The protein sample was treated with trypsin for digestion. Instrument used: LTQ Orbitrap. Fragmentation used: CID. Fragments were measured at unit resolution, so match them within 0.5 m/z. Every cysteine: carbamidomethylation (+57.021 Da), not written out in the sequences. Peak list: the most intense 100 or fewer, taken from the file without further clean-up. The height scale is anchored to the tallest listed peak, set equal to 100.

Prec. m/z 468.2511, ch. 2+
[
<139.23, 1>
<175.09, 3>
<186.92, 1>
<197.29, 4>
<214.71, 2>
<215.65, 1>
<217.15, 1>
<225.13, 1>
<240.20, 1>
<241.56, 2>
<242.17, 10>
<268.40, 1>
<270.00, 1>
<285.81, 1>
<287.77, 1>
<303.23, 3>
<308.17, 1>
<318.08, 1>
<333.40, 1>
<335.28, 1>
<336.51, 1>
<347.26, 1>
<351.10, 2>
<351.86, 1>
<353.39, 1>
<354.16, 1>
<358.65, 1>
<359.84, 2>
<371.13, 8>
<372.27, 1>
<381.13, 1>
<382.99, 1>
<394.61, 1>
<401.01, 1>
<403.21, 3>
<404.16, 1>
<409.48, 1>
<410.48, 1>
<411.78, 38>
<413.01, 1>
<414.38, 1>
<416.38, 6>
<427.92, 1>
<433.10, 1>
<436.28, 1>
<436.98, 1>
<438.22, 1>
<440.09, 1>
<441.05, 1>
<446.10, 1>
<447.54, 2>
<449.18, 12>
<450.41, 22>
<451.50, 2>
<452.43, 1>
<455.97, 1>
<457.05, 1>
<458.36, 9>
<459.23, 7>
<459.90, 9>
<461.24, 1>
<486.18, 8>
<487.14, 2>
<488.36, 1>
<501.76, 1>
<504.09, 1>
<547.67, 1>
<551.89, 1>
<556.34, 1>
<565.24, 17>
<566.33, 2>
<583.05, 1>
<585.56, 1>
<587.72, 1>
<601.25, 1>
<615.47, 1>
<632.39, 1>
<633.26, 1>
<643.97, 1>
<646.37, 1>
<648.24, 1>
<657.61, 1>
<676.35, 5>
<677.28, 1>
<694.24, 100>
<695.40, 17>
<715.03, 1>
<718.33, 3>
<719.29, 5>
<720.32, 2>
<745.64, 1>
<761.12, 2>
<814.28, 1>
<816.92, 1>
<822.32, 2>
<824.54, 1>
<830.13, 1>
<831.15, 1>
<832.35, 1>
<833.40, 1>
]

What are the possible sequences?
LKEDFQR
How sure: almost certain
Lower-ranked matches: none found

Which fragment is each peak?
[(175.09, "y1"), (242.17, "b2"), (303.23, "y2"), (371.13, "b3"), (372.27, "b3 iso1"), (411.78, "y6^2"), (450.41, "y3"), (451.50, "y3 iso1"), (486.18, "b4"), (487.14, "b4 iso1"), (565.24, "y4"), (566.33, "y4 iso1"), (676.35, "y5-18"), (677.28, "y5-18 iso1"), (694.24, "y5"), (695.40, "y5 iso1")]